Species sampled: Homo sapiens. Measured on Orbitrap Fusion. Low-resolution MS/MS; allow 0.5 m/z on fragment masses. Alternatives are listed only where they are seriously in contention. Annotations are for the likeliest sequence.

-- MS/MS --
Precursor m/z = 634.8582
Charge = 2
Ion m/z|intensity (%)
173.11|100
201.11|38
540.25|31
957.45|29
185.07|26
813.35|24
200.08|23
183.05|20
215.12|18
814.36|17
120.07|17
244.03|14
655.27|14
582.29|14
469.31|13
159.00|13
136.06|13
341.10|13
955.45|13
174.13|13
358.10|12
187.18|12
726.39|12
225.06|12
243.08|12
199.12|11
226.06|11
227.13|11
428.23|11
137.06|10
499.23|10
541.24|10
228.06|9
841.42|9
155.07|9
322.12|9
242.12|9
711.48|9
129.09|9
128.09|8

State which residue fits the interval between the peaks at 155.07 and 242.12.
The distance between the peaks is 87.05, which fits the residue mass of serine (S), 87.03.

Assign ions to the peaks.
155.07 y1 +K(+8)
242.12 y2 +S
499.23 y4 +AW
955.45 y8
201.11 b2 +VT
225.06 y2-NH3
183.05 b2-H2O
173.11 a2
428.23 y3 or b4
841.42 y7 or b8
159.00 imm(W)

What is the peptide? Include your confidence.
VTLNTLQAWSK(+8) 99%

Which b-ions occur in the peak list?
b2.